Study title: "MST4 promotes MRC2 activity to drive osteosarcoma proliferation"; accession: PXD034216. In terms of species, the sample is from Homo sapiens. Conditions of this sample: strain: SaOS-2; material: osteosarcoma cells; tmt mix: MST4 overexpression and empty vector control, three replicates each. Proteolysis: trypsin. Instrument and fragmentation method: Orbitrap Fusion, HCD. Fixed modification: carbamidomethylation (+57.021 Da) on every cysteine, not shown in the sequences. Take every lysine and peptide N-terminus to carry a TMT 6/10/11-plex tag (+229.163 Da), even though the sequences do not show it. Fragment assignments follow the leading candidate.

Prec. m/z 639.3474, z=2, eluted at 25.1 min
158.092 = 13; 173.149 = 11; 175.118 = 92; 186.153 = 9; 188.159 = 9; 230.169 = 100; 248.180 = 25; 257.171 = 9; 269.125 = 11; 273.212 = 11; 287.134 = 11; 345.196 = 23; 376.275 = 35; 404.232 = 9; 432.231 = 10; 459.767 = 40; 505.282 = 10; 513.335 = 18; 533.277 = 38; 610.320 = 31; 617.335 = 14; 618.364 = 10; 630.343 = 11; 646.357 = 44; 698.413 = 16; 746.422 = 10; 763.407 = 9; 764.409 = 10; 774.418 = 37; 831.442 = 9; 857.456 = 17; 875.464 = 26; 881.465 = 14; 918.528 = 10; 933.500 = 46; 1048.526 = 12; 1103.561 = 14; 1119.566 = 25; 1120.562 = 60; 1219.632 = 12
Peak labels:
y1 +R	175.118
y8	933.500
b1 +D	345.196
b2 +S	432.231
b3 +T	533.277
b4 +L	646.357
b5 +Q	774.418
b6 +T	875.464
b8 +VE	1103.561
y1-NH3	158.092
y2-NH3	287.134
b6-H2O	857.456
a2	404.232
a3	505.282
a4	618.364
a5	746.422
prec-H2O^2	630.343
cleaved tag	230.169
Candidate peptides:
* DSTLQTVER	very high
Chemical formula: C50[13C]4H93N14[15N]O20 | Calculated mass: 1276.6826 Da | Bond coverage: 7 of 8 | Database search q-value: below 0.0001 | Species: Homo sapiens | Neutral mass: 1276.680 Da | Order not fixed by the main ion series: V7-E8